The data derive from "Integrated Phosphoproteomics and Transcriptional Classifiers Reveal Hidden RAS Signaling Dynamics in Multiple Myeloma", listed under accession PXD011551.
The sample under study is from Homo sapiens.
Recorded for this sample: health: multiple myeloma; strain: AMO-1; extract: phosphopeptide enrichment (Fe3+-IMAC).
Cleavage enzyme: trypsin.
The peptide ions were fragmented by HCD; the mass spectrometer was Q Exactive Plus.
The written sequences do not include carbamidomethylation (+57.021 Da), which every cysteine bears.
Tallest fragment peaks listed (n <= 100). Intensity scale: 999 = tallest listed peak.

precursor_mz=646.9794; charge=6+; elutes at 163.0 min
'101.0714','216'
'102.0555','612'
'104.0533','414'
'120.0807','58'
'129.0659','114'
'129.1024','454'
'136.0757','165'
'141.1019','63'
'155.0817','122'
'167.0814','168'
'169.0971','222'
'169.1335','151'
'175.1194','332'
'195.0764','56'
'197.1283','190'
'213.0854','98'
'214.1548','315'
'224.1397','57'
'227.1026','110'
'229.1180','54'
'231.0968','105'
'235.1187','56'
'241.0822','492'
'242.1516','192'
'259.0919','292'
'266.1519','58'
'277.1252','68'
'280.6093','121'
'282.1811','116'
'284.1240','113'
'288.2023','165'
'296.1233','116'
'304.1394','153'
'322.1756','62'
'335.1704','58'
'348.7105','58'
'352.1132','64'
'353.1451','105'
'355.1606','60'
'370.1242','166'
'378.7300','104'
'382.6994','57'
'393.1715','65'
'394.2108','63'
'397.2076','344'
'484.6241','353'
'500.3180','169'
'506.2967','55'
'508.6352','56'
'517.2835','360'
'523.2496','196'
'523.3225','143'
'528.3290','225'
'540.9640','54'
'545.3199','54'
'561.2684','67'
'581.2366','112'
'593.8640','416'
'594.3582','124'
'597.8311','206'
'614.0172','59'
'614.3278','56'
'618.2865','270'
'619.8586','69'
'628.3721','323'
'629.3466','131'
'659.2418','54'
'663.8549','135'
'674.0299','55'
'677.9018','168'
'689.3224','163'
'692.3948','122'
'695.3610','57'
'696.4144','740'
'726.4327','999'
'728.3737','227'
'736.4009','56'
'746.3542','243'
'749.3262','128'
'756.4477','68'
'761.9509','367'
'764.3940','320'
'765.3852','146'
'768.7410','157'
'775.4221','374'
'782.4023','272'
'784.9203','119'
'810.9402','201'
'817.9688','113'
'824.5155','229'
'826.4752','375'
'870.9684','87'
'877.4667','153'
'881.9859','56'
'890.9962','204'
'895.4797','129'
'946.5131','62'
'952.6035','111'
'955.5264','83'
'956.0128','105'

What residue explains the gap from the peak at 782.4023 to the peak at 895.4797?
Taking the difference yields 113.0774, in agreement with leucine or isoleucine (L/I), residue mass 113.0841.

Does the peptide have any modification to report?
Reportable modification: yes; phosphorylation on S14 and phosphorylation on S25.

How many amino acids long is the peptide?
Its length is 35 residues.

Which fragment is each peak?
  101.0714 a1
  102.0555 imm. E
  104.0533 imm. M
  141.1019 PA-CO internal
  155.0817 GP internal
  169.0971 PA internal
  169.1335 PV-CO internal
  175.1194 y1
  197.1283 PV internal
  214.1548 a2
  224.1397 b2-H2O
  227.1026 PE internal
  229.1180 LD internal
  231.0968 EE-CO internal
  235.1187 PH internal
  241.0822 EE-H2O internal
  242.1516 b2
  259.0919 EE internal
  266.1519 PPA internal
  282.1811 LPA internal
  284.1240 GPE internal
  322.1756 b3-NH3
  348.7105 y6²⁺
  394.2108 PPAQ internal
  397.2076 PALD internal
  506.2967 b5-NH3
  517.2835 y13³⁺
  523.2496 PPAQE internal
  523.3225 b5
  528.3290 y4
  540.9640 y14³⁺
  593.8640 y10²⁺
  628.3721 y11-H3PO4²⁺
  659.2418 PES[+79.9663]PPA internal
  677.9018 y12-H3PO4²⁺
  695.3610 b7
  696.4144 y6
  726.4327 y13-H3PO4²⁺
  761.9509 y14-H3PO4²⁺
  764.3940 b8-H2O
  765.3852 b8-NH3
  775.4221 y13²⁺
  782.4023 b8
  810.9402 y14²⁺
  824.5155 y7
  826.4752 y15-H3PO4²⁺
  877.4667 b9-H2O
  890.9962 y16-H3PO4²⁺
  895.4797 b9
  952.6035 y8
  955.5264 y17-H3PO4²⁺

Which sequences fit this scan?
QLPALDGSLMGPES[+79.9663]PPAQEEEAPVS[+79.9663]PHKKPAPQKR
Assignment confidence: 98%

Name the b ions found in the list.
b2, b5, b7, b8 and b9.

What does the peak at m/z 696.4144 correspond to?
The peak at m/z 696.4144 comes from y6, that is, the last 6 residues (PAPQKR), charge 1+.